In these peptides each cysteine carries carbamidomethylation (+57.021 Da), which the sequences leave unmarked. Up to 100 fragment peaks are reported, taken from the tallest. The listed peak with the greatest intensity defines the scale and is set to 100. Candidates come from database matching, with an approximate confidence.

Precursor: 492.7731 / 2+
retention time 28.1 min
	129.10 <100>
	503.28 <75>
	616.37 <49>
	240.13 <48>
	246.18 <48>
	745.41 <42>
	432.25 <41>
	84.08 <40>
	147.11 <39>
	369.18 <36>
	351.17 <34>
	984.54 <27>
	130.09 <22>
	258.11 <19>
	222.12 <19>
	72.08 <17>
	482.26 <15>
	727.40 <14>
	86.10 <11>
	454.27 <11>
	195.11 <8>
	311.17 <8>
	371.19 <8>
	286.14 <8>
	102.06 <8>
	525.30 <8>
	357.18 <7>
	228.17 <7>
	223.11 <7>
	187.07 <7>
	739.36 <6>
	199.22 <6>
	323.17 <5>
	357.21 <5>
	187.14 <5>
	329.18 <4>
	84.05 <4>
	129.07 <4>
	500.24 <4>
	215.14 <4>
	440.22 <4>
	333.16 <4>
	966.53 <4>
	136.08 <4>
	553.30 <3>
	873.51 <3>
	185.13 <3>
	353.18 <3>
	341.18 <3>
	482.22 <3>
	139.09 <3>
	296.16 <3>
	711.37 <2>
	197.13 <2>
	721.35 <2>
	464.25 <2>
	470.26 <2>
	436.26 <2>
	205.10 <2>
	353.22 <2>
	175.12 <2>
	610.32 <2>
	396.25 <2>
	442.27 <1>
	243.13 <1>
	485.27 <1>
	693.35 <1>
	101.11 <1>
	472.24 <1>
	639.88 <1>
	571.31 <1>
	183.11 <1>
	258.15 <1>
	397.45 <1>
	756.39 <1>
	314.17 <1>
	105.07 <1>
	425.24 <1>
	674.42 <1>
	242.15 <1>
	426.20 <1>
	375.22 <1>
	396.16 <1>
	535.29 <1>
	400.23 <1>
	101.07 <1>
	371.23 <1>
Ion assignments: 147.11 -> y1 +K; 246.18 -> y2 +V; 375.22 -> y3 +E; 432.25 -> y4 +G; 503.28 -> y5 +A; 616.37 -> y6 +L; 745.41 -> y7 +E; 873.51 -> y8 +K; 240.13 -> b2 +(pyro)-QK; 369.18 -> b3 +E; 482.26 -> b4 +L; 553.30 -> b5 +A; 610.32 -> b6 +G; 739.36 -> b7 +E; 129.10 -> y1-H2O; 130.09 -> y1-NH3; 228.17 -> y2-H2O; 357.21 -> y3-H2O; 485.27 -> y5-H2O; 727.40 -> y7-H2O; 222.12 -> b2-H2O; 223.11 -> b2-NH3; 351.17 -> b3-H2O; 464.25 -> b4-H2O; 721.35 -> b7-H2O; 84.05 -> a1; 341.18 -> a3; 454.27 -> a4; 525.30 -> a5; 711.37 -> a7; 984.54 -> precursor; 129.07 -> AG internal; 185.13 -> LA internal; 187.07 -> GE internal; 215.14 -> EL-CO internal; 242.15 -> LAG internal; 243.13 -> EL internal; 258.11 -> AGE internal; 258.15 -> KE internal; 286.14 -> GEV internal; 296.16 -> ELA-H2O internal; 314.17 -> ELA internal; 353.22 -> KEL-H2O internal; 357.18 -> AGEV internal; 371.19 -> ELAG internal; 371.23 -> KEL internal; 442.27 -> KELA internal; 72.08 -> imm V; 84.08 -> imm K-NH3; 86.10 -> imm L/I; 101.07 -> imm Q; 101.11 -> imm K; 102.06 -> imm E
Best hit: (pyro)-QKELAGEVK (very strong)
PTMs: cyclisation to pyroglutamate on the N-terminus
Molecular formula: C43H73N11O15
Theoretical neutral mass: 983.5288 Da
Cleavages seen: 8 of 8
Protein match: Large ribosomal subunit protein uL29 (rpmC, A0A0B7GXN8)
Location: 59-67
Measured neutral mass: 983.532 Da

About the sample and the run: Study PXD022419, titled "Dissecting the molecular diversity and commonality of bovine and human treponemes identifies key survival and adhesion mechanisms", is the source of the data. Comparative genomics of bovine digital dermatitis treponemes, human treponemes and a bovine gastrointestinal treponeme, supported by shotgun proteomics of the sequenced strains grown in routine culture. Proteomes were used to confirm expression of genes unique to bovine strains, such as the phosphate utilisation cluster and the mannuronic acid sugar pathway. Recorded for this sample: organism: Treponema phagedenis; material: cell pellet. Proteins were proteolysed with trypsin. Instrument for these spectra: Q Exactive.